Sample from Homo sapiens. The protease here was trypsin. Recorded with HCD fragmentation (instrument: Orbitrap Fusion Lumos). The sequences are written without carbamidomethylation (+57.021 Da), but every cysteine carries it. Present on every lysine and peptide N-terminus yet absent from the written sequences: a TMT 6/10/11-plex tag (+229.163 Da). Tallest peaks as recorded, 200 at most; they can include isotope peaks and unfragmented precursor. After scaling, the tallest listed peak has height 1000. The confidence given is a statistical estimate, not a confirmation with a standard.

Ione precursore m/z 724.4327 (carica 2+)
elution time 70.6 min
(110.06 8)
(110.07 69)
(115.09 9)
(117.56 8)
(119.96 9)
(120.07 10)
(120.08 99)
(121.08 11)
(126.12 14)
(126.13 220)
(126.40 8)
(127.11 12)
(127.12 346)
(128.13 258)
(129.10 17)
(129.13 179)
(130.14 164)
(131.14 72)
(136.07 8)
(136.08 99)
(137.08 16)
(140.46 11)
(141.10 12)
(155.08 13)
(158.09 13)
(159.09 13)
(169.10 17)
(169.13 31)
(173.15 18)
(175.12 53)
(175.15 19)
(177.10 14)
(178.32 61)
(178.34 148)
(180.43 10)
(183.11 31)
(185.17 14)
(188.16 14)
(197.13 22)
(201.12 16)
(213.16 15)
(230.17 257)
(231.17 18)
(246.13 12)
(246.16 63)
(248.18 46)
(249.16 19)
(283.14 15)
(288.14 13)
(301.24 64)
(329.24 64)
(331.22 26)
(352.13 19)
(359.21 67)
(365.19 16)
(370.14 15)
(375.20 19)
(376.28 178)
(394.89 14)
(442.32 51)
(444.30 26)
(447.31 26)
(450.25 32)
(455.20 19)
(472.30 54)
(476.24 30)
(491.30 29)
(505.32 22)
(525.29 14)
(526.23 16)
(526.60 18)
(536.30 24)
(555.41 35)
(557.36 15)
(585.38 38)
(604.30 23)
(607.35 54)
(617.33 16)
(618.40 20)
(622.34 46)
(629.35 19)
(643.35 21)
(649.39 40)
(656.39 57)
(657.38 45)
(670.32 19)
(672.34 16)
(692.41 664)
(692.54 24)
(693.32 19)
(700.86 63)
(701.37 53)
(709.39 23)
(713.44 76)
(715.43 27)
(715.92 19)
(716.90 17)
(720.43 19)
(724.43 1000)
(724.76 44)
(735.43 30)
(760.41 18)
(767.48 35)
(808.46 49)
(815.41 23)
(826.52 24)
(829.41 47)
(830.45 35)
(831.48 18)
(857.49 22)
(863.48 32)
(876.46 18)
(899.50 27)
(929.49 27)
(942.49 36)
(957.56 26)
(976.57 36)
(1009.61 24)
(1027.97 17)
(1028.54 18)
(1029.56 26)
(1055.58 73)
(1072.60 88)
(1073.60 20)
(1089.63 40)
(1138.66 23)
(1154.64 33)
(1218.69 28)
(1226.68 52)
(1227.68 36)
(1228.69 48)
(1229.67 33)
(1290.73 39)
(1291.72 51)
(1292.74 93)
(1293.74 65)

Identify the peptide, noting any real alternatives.
1) EILQIMN[Deamidated]K	99%

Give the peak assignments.
mz,ion
724.43,p++
127.12,reporter
128.13,reporter
230.17,tag ion
126.13,reporter
129.13,reporter
376.28,y1+
130.14,reporter
1072.60,b7+
713.44,b4+
1055.58,b7-NH3+
131.14,reporter
359.21,b1+
472.30,b2+
622.34,y3+
1089.63,y7+
585.38,b3+
976.57,y6+
863.48,y5+
735.43,y4+
491.30,y2+
715.43,p-H2O++
957.56,b6+
331.22,a1+
444.30,a2+
826.52,b5+
1073.60,b7+ 13C
715.92,p-NH3++
231.17,tag ion 13C
126.12,reporter

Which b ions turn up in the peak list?
b1, b2, b3, b4, b5, b6 and b7.

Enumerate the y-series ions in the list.
y1, y2, y3, y4, y5, y6 and y7.